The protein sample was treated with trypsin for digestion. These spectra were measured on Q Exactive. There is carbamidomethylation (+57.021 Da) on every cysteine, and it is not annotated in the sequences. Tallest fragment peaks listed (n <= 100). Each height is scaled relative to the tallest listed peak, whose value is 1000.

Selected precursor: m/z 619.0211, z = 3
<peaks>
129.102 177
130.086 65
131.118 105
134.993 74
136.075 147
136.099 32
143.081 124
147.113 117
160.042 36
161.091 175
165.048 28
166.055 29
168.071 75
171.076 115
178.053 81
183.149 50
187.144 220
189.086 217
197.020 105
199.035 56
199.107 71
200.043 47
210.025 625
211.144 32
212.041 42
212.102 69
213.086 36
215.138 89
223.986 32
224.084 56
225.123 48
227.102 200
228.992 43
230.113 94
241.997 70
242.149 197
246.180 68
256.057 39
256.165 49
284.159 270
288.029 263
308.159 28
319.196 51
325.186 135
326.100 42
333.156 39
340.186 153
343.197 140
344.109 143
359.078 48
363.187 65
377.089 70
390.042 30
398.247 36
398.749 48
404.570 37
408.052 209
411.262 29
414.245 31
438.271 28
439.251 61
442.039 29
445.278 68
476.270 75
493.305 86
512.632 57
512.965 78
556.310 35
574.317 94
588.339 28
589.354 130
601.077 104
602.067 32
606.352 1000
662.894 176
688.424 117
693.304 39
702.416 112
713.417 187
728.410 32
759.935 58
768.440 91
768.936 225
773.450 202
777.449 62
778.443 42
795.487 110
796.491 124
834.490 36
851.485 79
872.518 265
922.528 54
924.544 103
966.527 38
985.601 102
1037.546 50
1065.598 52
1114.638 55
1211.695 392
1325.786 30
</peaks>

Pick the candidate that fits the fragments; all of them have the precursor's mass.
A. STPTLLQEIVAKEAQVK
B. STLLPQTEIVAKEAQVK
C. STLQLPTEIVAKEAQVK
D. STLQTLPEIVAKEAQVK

STLQTLPEIVAKEAQVK, labeled D.

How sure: 0.99
Assigned peaks: y1 at 147.113, y2 at 246.180, y4 at 445.278, y5 at 574.317, y6 at 702.416, y7 at 773.450, y8 at 872.518, y9 at 985.601, y9++ at 493.305, y10 at 1114.638, y11 at 1211.695, y11++ at 606.352, y12++ at 662.894, y13++ at 713.417, y14++ at 777.449, b2 at 189.086, y1-H2O at 129.102, y1-NH3 at 130.086, y5-H2O at 556.310, y6-NH3++ at 343.197, y14-H2O++ at 768.440, y14-NH3++ at 768.936, b2-H2O at 171.076, b3-H2O at 284.159, a2 at 161.091, internal LP-CO at 183.149, internal TL-CO at 187.144, internal PE-CO at 199.107, internal LP at 211.144, internal QT-H2O at 212.102, internal TL at 215.138, internal PE at 227.102, internal QT at 230.113, internal LQ at 242.149, internal LPE at 340.186, internal PEIV at 439.251